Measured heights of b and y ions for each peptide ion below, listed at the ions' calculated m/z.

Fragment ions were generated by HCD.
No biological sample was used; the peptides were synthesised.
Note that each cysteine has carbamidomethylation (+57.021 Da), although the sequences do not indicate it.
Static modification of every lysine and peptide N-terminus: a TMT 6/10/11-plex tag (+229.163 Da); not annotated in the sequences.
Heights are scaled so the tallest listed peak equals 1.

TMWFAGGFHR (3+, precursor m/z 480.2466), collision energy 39
1. 156.593: 0.040 "y2 2+"
2. 175.119: 0.420 "y1"
3. 258.638: 0.090 "y4 2+"
4. 287.148: 0.110 "y5 2+"
5. 312.178: 0.170 "y2"
6. 322.667: 0.040 "y6 2+"
7. 331.218: 0.440 "b1"
8. 462.258: 1.000 "b2"
9. 516.268: 0.110 "y4"
10. 573.289: 0.670 "y5"
11. 644.326: 0.510 "y6"
12. 648.338: 0.520 "b3"
13. 791.395: 0.100 "y7"
14. 795.406: 0.120 "b4"

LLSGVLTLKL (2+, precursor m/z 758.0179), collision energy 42
1. 343.254: 1.000 "b1"
2. 456.338: 0.440 "b2"
3. 489.360: 0.400 "y2"
4. 543.370: 0.190 "b3"
5. 600.392: 0.400 "b4"
6. 602.444: 0.280 "y3"
7. 692.471: 0.160 "b9 2+"
8. 699.460: 0.390 "b5"
9. 703.492: 0.310 "y4"
10. 812.544: 0.270 "b6"
11. 816.576: 0.230 "y5"
12. 913.592: 0.200 "b7"
13. 915.644: 0.050 "y6"
14. 972.665: 0.150 "y7"
15. 1026.676: 0.070 "b8"
16. 1059.698: 0.120 "y8"
17. 1172.782: 0.110 "y9"

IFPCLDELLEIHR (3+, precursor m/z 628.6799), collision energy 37
1. 175.119: 0.220 "y1"
2. 312.178: 0.110 "y2"
3. 334.198: 0.030 "y5 2+"
4. 343.254: 0.220 "b1"
5. 425.262: 0.220 "y3"
6. 490.323: 1.000 "b2"
7. 554.305: 0.360 "y4"
8. 587.375: 0.030 "b3"
9. 667.389: 0.490 "y5"
10. 747.406: 0.400 "b4"
11. 780.473: 0.230 "y6"
12. 860.490: 0.080 "b5"
13. 909.515: 0.180 "y7"
14. 975.517: 0.180 "b6"
15. 1024.542: 0.260 "y8"
16. 1104.560: 0.200 "b7"
17. 1137.626: 0.060 "y9"
18. 1217.644: 0.030 "b8"
19. 1297.657: 0.010 "y10"

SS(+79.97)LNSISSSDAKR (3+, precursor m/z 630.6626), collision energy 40
1. 175.119: 0.540 "y1"
2. 266.692: 0.030 "y2 2+"
3. 302.211: 1.000 "y3 2+"
4. 317.202: 0.230 "b1"
5. 359.724: 0.050 "y4 2+"
6. 403.240: 0.050 "y5 2+"
7. 446.756: 0.070 "y6 2+"
8. 484.201: 0.040 "b2"
9. 490.272: 0.100 "y7 2+"
10. 532.377: 0.010 "y2"
11. 546.814: 0.060 "y8 2+"
12. 590.330: 0.110 "y9 2+"
13. 603.414: 0.180 "y3"
14. 647.352: 0.090 "y10 2+"
15. 703.894: 0.090 "y11 2+"
16. 711.328: 0.080 "b4"
17. 798.360: 0.020 "b5"
18. 892.505: 0.090 "y6"
19. 979.537: 0.210 "y7"
20. 1092.621: 0.050 "y8"
21. 1179.653: 0.040 "y9"
22. 1293.696: 0.030 "y10"

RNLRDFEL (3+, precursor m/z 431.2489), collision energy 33
1. 132.102: 0.762 "y1"
2. 193.639: 0.238 "b1 2+"
3. 250.661: 0.143 "b2 2+"
4. 307.203: 0.048 "b3 2+"
5. 385.253: 0.191 "b4 2+"
6. 442.767: 1.000 "b5 2+"
7. 516.301: 0.143 "b6 2+"
8. 580.822: 0.381 "b7 2+"
9. 792.425: 0.048 "y6"

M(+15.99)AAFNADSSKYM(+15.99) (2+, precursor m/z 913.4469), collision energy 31
1. 166.053: 0.189 "y1"
2. 329.117: 0.122 "y2"
3. 377.206: 0.889 "b1"
4. 448.243: 0.500 "b2"
5. 519.280: 0.544 "b3"
6. 666.348: 0.322 "b4"
7. 686.374: 0.144 "y3"
8. 749.392: 1.000 "b10 2+"
9. 773.406: 0.189 "y4"
10. 780.391: 0.344 "b5"
11. 830.924: 1.000 "b11 2+"
12. 851.428: 0.144 "b6"
13. 860.439: 0.833 "y5"
14. 966.455: 0.533 "b7"
15. 975.465: 0.233 "y6"
16. 1046.503: 0.167 "y7"
17. 1053.487: 0.067 "b8"
18. 1160.546: 0.156 "y8"
19. 1307.614: 0.111 "y9"
20. 1378.651: 0.100 "y10"
21. 1449.688: 0.067 "y11"

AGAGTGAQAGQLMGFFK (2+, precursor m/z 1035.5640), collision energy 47
1. 301.207: 0.920 "b1"
2. 358.229: 0.820 "b2"
3. 376.276: 1.000 "y1"
4. 429.266: 0.610 "b3"
5. 486.287: 0.450 "b4"
6. 523.344: 0.330 "y2"
7. 587.335: 0.380 "b5"
8. 644.357: 0.770 "b6"
9. 670.413: 0.080 "y3"
10. 715.394: 0.510 "b7"
11. 727.434: 0.170 "y4"
12. 843.452: 0.400 "b8"
13. 858.474: 0.090 "y5"
14. 914.489: 0.110 "b9"
15. 971.511: 0.140 "b10"
16. 1099.569: 0.050 "b11"

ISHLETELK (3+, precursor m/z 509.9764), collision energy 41
1. 284.176: 0.500 "b3 2+"
2. 340.718: 0.090 "b4 2+"
3. 343.254: 0.340 "b1"
4. 376.276: 0.610 "y1"
5. 405.240: 0.120 "b5 2+"
6. 430.286: 0.990 "b2"
7. 455.763: 0.020 "b6 2+"
8. 489.360: 0.480 "y2"
9. 567.345: 1.000 "b3"
10. 618.402: 0.200 "y3"
11. 680.429: 0.050 "b4"
12. 719.450: 0.280 "y4"
13. 809.472: 0.030 "b5"
14. 848.493: 0.120 "y5"
15. 961.577: 0.020 "y6"

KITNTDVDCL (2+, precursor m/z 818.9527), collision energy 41
1. 132.102: 0.050 "y1"
2. 292.133: 0.170 "y2"
3. 508.829: 0.130 "b5 2+"
4. 566.342: 1.000 "b6 2+"
5. 587.428: 0.360 "b1"
6. 615.877: 0.030 "b7 2+"
7. 673.390: 0.110 "b8 2+"
8. 700.512: 0.070 "b2"
9. 801.560: 0.030 "b3"
10. 915.603: 0.050 "b4"
11. 1131.677: 0.110 "b6"
12. 1345.773: 0.010 "b8"

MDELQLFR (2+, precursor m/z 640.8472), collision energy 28
1. 175.119: 0.849 "y1"
2. 322.187: 0.091 "y2"
3. 361.211: 0.273 "b1"
4. 435.271: 0.091 "y3"
5. 476.238: 1.000 "b2"
6. 605.280: 0.606 "b3"
7. 676.414: 0.515 "y5"
8. 718.364: 0.303 "b4"
9. 805.457: 0.758 "y6"
10. 846.423: 0.727 "b5"
11. 920.484: 0.273 "y7"
12. 959.507: 0.636 "b6"
13. 1106.575: 0.424 "b7"

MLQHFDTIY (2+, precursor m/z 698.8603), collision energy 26
1. 182.081: 0.013 "y1"
2. 295.165: 0.038 "y2"
3. 361.211: 0.013 "b1"
4. 370.210: 0.192 "b4 2+"
5. 443.744: 0.154 "b5 2+"
6. 474.295: 0.038 "b2"
7. 501.257: 0.680 "b6 2+"
8. 551.781: 1.000 "b7 2+"
9. 602.353: 0.244 "b3"
10. 608.323: 0.269 "b8 2+"
11. 739.412: 0.244 "b4"
12. 795.367: 0.026 "y6"
13. 886.481: 0.077 "b5"
14. 1001.508: 0.064 "b6"
15. 1102.555: 0.026 "b7"

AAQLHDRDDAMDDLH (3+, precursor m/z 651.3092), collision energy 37
1. 156.077: 1.000 "y1"
2. 269.161: 0.120 "y2"
3. 301.207: 0.040 "b1"
4. 372.244: 0.040 "b2"
5. 384.188: 0.040 "y3"
6. 500.303: 0.090 "b3"
7. 511.291: 0.030 "b7 2+"
8. 568.804: 0.080 "b8 2+"
9. 613.387: 0.060 "b4"
10. 626.318: 0.210 "b9 2+"
11. 661.836: 0.070 "b10 2+"
12. 727.356: 0.040 "b11 2+"
13. 750.446: 0.030 "b5"
14. 784.870: 0.140 "b12 2+"
15. 842.383: 0.680 "b13 2+"
16. 865.473: 0.060 "b6"
17. 898.925: 0.050 "b14 2+"